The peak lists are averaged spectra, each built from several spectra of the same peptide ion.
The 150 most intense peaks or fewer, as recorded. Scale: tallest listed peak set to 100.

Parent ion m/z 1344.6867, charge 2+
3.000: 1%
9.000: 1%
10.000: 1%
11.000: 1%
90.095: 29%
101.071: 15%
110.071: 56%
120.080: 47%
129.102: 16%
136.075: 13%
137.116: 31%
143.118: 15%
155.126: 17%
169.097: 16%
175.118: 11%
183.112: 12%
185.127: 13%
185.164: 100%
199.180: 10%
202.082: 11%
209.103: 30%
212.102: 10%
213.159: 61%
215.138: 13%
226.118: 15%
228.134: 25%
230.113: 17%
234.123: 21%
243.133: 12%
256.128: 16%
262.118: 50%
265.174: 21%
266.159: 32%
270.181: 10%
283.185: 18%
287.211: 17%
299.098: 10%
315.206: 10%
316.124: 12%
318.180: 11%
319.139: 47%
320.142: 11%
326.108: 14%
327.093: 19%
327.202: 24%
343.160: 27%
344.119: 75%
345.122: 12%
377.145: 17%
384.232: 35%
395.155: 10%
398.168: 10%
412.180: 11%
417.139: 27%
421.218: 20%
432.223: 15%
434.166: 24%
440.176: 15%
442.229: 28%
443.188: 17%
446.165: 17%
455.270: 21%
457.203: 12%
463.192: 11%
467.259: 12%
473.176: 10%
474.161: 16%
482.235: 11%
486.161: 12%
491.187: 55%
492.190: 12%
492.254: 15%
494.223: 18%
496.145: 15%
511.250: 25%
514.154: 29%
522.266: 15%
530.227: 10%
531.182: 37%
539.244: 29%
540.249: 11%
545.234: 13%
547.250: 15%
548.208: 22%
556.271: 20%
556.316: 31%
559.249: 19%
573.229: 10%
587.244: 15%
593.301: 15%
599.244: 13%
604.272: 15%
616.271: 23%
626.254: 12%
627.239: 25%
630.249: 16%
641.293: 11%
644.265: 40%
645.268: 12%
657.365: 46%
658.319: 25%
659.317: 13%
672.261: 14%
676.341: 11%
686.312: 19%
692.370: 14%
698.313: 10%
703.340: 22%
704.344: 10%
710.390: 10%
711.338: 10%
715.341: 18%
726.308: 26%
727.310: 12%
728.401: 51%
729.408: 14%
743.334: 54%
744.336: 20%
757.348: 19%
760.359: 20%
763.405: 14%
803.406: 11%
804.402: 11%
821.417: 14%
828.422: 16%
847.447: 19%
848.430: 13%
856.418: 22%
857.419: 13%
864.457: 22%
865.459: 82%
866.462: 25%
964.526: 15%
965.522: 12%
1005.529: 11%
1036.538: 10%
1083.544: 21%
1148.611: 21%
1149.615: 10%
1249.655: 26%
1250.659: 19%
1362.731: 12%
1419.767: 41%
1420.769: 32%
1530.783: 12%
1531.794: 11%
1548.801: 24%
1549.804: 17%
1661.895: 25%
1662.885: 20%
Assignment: VINDNFGIIEGLM[+57.0215]TT[+57.0215]VHATTATQK, likely / VINDNFGIIEGLMTT[+57.0215]VH[+57.0215]ATTATQK, long shot
From protein: Glyceraldehyde-3-phosphate dehydrogenase A (gapA, P0A9B2); Taxon: Escherichia coli
Peak annotations (top candidate): 185.164 a2, 344.119 internal NDN, 213.159 b2, 110.071 immonium H, 491.187 internal NDNF, 743.334 b7-NH3, 120.080 immonium F, 319.139 internal NFG, 539.244 b5-NH3, 442.229 b4, 343.160 internal IND, 434.166 internal DNFG, 327.202 b3, 856.418 b8-NH3, 703.340 b6, 556.271 b5, 760.359 b7, 744.336 b7-NH3+i, 686.312 b6-NH3, 377.145 internal DNF, 129.102 y1-H2O, 101.071 immonium Q, 432.223 internal NFGI, 547.250 internal M[+57.0215]TT[+57.0215]V, 857.419 b8-NH3+i, 345.122 internal NDN+i, 492.190 internal NDNF+i, 457.203 internal INDN, 320.142 internal NFG+i, 318.180 internal FGI, 540.249 b5-NH3+i, 704.344 b6+i

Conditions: In terms of species, the sample is from Escherichia coli. Fragmentation method: HCD.